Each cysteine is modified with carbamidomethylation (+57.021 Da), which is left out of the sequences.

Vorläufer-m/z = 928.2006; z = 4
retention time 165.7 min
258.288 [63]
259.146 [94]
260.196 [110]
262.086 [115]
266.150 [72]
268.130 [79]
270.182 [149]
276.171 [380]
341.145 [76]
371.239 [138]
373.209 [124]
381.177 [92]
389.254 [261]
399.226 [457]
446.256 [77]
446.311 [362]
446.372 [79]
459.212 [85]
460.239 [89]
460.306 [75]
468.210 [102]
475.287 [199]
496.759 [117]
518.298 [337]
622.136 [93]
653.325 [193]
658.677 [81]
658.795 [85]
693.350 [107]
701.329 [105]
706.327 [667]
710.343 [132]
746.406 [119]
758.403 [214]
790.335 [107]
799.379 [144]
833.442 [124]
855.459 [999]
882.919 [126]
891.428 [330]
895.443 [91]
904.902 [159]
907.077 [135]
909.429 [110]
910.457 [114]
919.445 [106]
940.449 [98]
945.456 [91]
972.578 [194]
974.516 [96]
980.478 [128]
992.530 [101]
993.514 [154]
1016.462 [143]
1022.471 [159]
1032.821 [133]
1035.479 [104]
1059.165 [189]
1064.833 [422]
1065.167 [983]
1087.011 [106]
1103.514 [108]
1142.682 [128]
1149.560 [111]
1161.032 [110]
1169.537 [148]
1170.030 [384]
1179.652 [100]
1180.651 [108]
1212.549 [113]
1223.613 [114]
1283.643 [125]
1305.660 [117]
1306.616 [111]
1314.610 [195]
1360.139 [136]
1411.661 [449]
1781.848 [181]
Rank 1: FKLEPPTGDELPARDFDPGQDTYQHPPADGSALK, 0.90
Chemical formula: C165H245N43O55
Mass error: +1.0 ppm
Share of listed intensity explained: 44%
Bond coverage: 11 of 33
Source protein: Aconitate hydratase, mitochondrial (aco2, Q6PEI6)
Taxon: Danio rerio
Precursor neutral mass: 3708.773 Da
Marked peaks: 855.459 = y9, 1065.167 = y30+++ isotope, 1411.661 = y26-H2O++, 1064.833 = y30+++, 276.171 = b2, 518.298 = b4, 891.428 = y17++, 389.254 = b3, 758.403 = y8, 475.287 = y5, 1781.848 = y17, 1022.471 = y19++, 371.239 = b3-H2O, 882.919 = y17-NH3++, 1283.643 = y12, 496.759 = y10++, 260.196 = y2, 468.210 = internal PPTGD, 992.530 = y10, 974.516 = y10-H2O, 259.146 = b2-NH3, 381.177 = internal PPAD, 341.145 = internal PADG, 266.150 = internal PPA

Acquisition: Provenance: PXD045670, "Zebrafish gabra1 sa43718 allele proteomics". The origin of the sample is Danio rerio. Sample details: material: whole brain homogenate. Proteins were proteolysed with trypsin. Acquisition instrument: Q Exactive.